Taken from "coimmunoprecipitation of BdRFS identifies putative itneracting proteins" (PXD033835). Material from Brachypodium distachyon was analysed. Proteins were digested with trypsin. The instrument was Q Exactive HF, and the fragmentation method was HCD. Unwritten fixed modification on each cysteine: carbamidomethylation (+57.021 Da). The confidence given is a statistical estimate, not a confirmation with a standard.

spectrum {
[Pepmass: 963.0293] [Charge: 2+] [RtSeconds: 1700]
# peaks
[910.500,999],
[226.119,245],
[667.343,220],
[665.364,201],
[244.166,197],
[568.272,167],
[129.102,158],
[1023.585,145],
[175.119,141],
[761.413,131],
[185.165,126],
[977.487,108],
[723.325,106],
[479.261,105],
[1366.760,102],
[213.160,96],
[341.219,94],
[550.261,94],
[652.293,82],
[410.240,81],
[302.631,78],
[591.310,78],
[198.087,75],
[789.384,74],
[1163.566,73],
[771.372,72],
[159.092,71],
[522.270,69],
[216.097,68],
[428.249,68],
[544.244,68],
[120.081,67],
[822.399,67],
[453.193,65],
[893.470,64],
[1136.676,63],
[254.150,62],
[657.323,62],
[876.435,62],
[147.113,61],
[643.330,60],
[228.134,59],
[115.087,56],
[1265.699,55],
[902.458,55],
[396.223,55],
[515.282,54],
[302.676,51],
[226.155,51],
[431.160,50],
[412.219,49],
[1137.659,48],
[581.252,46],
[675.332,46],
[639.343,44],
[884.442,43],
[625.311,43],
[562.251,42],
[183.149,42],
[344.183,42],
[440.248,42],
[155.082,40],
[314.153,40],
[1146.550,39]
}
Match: IVQSMTELIPGLQGDVPK
Posterior probability: 99%
Modified residues: none | Elemental formula: C85H145N21O27S | Calculated monoisotopic mass: 1924.0339 Da | Mass error: +5.2 ppm | Backbone bonds with an ion: 11 of 17 | Protein: Beta-glucosidase (LOC100845030, A0A0Q3GQG2) | Organism: Brachypodium distachyon | Neutral mass: 1924.044 Da
Peak annotations:
  129.102 y1-H2O
  147.113 y1
  155.082 int. PG
  185.165 a2
  198.087 int. QS-H2O
  213.160 b2
  216.097 int. QS
  226.155 y2-H2O
  228.134 int. VQ
  244.166 y2
  341.219 b3
  344.183 int. TEL
  396.223 int. PGLQ
  410.240 b4-H2O
  428.249 b4
  440.248 y4-H2O
  515.282 y5
  568.272 int. PGLQGD
  771.372 b7-H2O
  789.384 b7
  893.470 y9-NH3
  902.458 b8
  910.500 y9
  1023.585 y10
  1136.676 y11
  1265.699 y12
  1366.760 y13